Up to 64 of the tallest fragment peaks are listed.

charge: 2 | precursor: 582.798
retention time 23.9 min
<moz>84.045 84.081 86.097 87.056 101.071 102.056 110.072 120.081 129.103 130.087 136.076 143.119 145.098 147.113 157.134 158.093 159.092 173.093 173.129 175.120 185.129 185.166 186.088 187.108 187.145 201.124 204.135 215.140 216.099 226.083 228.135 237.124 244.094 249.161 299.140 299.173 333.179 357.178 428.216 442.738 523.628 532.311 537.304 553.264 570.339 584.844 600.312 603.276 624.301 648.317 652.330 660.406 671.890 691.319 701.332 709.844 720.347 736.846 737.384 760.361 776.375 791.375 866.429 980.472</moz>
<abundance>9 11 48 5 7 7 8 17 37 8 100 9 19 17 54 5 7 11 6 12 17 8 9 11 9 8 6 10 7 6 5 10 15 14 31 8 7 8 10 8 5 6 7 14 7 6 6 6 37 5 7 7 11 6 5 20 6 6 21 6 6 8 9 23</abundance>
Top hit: ALNEIAGYGEK, 0.99
Modifications: none
Chemical formula: C51H81N13O18
Theoretical neutral mass: 1163.5823 Da
Cleavages seen: 7 of 10
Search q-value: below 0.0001
Precursor neutral mass: 1163.581 Da
Assignments: 84.045 Imm-E-H2O | 84.081 Imm-K-NH3 | 86.097 Imm-L/I | 87.056 Imm-N | 102.056 Imm-E | 129.103 y1-H2O | 130.087 y1-NH3 | 136.076 Imm-Y | 147.113 y1 | 157.134 a2 | 185.129 b2 | 216.099 int NE-CO | 226.083 int NE-H2O | 228.135 int LN | 244.094 int NE | 299.173 b3 | 333.179 y3 | 357.178 int LNE | 428.216 b4 | 553.264 y5 | 624.301 y6 | 652.330 b7-NH3 | 737.384 y7 | 866.429 y8 | 980.472 y9

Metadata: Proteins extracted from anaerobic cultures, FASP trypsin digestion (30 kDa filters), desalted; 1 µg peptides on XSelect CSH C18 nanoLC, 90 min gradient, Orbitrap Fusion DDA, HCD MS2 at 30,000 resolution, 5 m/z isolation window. Sample conditions: organism: mouse cecal microbiota; treatment: 100% U-13C glucose labelling; medium: deoxygenated M9 medium with 0.3 g/L sodium thioglycolate; setting: anaerobic incubation. The protease here was trypsin. Instrument: Orbitrap Fusion Lumos, HCD.